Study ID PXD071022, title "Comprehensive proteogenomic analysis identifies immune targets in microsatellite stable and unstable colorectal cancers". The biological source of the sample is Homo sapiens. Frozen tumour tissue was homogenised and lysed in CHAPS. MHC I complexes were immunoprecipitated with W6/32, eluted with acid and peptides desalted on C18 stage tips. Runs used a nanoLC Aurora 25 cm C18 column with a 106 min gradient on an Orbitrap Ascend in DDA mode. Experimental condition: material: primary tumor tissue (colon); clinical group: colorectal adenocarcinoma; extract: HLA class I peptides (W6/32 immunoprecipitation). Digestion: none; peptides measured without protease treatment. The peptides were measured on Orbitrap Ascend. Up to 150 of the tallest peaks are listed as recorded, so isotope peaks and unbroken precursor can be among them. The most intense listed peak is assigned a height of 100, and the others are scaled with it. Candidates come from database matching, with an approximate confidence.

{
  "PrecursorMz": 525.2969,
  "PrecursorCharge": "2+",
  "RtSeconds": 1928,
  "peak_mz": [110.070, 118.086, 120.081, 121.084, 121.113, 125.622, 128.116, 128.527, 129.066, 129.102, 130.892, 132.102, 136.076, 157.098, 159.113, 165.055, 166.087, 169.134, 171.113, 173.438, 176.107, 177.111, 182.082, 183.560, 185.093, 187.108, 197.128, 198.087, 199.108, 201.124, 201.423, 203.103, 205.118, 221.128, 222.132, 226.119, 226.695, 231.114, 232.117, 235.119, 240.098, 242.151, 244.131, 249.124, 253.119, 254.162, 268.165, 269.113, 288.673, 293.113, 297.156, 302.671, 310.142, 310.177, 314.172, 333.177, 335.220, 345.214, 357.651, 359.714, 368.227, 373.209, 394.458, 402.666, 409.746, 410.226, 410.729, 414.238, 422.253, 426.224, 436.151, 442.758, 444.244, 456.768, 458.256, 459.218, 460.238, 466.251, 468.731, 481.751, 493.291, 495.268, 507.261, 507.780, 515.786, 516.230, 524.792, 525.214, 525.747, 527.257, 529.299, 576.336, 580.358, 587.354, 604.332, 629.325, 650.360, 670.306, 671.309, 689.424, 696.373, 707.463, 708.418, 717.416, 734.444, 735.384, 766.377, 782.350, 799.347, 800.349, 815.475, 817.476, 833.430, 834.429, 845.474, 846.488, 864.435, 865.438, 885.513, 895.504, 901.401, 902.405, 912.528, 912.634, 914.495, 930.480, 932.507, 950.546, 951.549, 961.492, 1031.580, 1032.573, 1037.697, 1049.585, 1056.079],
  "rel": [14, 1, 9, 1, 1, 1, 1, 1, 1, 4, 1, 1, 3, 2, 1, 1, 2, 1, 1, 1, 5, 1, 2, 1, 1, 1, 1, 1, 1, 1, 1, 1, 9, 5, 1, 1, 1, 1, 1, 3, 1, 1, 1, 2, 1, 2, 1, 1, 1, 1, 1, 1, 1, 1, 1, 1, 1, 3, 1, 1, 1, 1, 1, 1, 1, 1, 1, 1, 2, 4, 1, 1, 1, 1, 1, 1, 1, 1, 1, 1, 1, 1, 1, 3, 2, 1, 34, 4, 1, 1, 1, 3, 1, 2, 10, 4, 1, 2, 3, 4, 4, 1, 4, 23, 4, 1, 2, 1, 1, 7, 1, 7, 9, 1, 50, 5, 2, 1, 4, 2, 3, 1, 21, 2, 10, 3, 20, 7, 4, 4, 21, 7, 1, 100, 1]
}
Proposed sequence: HPRGGVIQSV
Chance of being right: 99%
Competing matches: n/a
Mods: none | Mass error: +1.4 ppm | Share of listed intensity explained: 53% | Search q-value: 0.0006 | Taxon: Homo sapiens | Neutral mass: 1048.579 Da
Marked peaks: 110.070 is Imm-H | 118.086 is y1 | 187.108 is y2-H2O | 205.118 is y2 | 235.119 is b2 | 244.131 is b5-H2O²⁺ | 302.671 is b6²⁺ | 333.177 is y3 | 373.209 is b3-H2O | 414.238 is b8-H2O²⁺ | 456.768 is y9²⁺ | 576.336 is a6 | 580.358 is int PRGGVI | 604.332 is b6 | 689.424 is a7 | 717.416 is b7 | 815.475 is y8 | 817.476 is a8 | 845.474 is b8 | 895.504 is y9-NH3 | 912.528 is y9 | 914.495 is b9-H2O | 932.507 is b9 | 1049.585 is parent